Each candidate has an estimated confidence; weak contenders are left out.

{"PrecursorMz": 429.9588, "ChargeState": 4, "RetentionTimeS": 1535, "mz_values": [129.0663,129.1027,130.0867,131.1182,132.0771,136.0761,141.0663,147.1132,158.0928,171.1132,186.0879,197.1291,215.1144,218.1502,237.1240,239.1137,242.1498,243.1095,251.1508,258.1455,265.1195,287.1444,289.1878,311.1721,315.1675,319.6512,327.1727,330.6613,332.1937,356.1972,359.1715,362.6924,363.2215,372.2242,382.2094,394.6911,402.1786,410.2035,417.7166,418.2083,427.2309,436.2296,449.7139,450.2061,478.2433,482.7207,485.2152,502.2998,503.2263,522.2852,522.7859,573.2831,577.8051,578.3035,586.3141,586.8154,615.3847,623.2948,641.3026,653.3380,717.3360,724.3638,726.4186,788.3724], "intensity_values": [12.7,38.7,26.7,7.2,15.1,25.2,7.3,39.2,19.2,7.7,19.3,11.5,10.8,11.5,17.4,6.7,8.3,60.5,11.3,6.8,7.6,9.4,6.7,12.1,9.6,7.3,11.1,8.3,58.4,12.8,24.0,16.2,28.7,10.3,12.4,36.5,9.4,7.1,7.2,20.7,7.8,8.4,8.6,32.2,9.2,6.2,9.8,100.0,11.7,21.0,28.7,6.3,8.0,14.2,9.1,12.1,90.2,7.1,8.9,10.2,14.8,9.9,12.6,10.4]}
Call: NAIHTYTQAGSHM[+15.9949]AAK
How sure: secure, 99%
Molecular formula: C72H113N23O24S; Monoisotopic mass: 1715.8050 Da; Error: +0.7 ppm; Intensity explained: 37%; Backbone bonds with an ion: 10 of 15; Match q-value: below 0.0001; Organism: Mus musculus; Order not shown by the fragments: N1-A2, I3-H4, T5-Q8
Ion assignments: 147.11 = y1 | 218.15 = y2 | 289.19 = y3 | 573.28 = y5 | 287.14 = y5(2+) | 330.66 = y6(2+) | 717.34 = y7 | 359.17 = y7(2+) | 788.37 = y8 | 394.69 = y8(2+) | 186.09 = b2 | 436.23 = b4 | 641.30 = b12(2+) | 129.10 = y1-18 | 130.09 = y1-17 | 372.22 = y4-64 | 653.34 = y7-64 | 327.17 = y7-64(2+) | 362.69 = y8-64(2+) | 449.71 = y9-18(2+) | 450.21 = y9-17(2+) | 158.09 = a2 | 402.18 = int. HTY | 503.23 = int. HTYT | 136.08 = Y immonium

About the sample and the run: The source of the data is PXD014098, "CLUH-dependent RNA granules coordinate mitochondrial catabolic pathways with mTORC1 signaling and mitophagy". Taxon: Mus musculus. Recorded for this sample: material: primary hepatocytes; genotype: liver-specific Cluh knockout. Proteins were subjected to digestion with trypsin. Run on Q Exactive, fragmented with HCD.